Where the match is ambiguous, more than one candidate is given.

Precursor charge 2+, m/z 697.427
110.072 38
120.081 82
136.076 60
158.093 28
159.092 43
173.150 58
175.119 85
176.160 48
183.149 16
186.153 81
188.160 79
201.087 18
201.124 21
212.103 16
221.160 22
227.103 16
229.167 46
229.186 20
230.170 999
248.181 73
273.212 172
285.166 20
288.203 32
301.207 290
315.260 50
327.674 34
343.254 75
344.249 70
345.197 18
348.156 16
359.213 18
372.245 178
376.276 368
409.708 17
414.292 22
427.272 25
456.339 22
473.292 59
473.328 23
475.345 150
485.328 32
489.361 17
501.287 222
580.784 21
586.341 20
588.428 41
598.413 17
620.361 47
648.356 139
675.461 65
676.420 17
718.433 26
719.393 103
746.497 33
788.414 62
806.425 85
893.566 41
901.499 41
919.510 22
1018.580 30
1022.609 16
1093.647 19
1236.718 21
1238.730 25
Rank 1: [TMT6plex]-AAEFASIVK[TMT6plex]
P(correct): 0.99
Modified residues: a TMT 6/10/11-plex tag on the N-terminus and a TMT 6/10/11-plex tag on K9
Elemental formula: C59[13C]8H110N12[15N]2O17
Calculated mass: 1392.8382 Da
Bond coverage: 8 of 8
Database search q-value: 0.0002
From protein: fumarate hydratase (FH, R1DH42)
Position in protein: 167-175
Protein's organism: Emiliania huxleyi
Measured neutral mass: 1392.839 Da
Stretches of unproven order: none
Identified fragments: 120.081: immonium F, 201.087: int AE, 201.124: int SI, 230.170: tag ion, 273.212: a1, 301.207: b1, 344.249: a2, 348.156: int AEF, 372.245: b2, 376.276: y1, 473.292: a3, 475.345: y2, 501.287: b3, 588.428: y3, 620.361: a4, 648.356: b4, 675.461: y4, 719.393: b5, 746.497: y5, 788.414: b6-H2O, 806.425: b6, 893.566: y6, 901.499: b7-H2O, 919.510: b7, 1018.580: b8, 1022.609: y7, 1093.647: y8

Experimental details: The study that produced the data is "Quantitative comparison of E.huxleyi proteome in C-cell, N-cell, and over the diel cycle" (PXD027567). This sample is of Emiliania huxleyi origin. The proteins had been digested by trypsin. Spectra were acquired by HCD fragmentation; the instrument was Q Exactive HF.